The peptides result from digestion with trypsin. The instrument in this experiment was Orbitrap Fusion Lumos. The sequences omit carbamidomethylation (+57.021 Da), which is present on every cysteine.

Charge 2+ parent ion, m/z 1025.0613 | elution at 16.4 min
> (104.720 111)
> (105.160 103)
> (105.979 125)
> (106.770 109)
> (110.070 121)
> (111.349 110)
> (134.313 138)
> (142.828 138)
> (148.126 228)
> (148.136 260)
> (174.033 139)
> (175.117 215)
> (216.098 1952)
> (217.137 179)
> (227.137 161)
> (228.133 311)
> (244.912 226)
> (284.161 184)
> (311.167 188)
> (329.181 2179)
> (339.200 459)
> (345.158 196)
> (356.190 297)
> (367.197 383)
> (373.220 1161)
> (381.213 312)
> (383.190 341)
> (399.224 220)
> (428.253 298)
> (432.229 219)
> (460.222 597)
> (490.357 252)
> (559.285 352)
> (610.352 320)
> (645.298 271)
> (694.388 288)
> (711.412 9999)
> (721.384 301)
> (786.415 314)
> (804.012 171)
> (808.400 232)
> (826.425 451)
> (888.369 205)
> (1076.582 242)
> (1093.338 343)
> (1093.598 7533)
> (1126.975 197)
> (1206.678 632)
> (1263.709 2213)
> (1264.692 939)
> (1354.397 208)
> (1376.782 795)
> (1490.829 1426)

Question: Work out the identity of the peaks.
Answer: [(175.12, "y1"), (216.10, "b2"), (228.13, "int NL"), (311.17, "b3-H2O"), (329.18, "b3"), (339.20, "int PLQ"), (345.16, "int MVN"), (356.19, "y3-NH3"), (373.22, "y3"), (383.19, "int PLGD"), (432.23, "a4"), (460.22, "b4"), (559.29, "b5"), (694.39, "y6-NH3"), (711.41, "y6"), (786.42, "b7"), (1076.58, "y10-NH3"), (1093.60, "y10"), (1206.68, "y11"), (1263.71, "y12"), (1376.78, "y13"), (1490.83, "y14")]

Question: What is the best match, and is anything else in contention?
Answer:
  TNLMVNLGIPLGDPLQPTR (high, 99%)

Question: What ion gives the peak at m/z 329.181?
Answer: Ion b3 is the peak at m/z 329.181: the first 3 residues (TNL), charge 1+.

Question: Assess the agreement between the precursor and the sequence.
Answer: The expected m/z is 1025.0617, making the error -0.4 ppm.

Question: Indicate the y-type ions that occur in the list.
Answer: y1, y3, y6, y10, y11, y12, y13 and y14.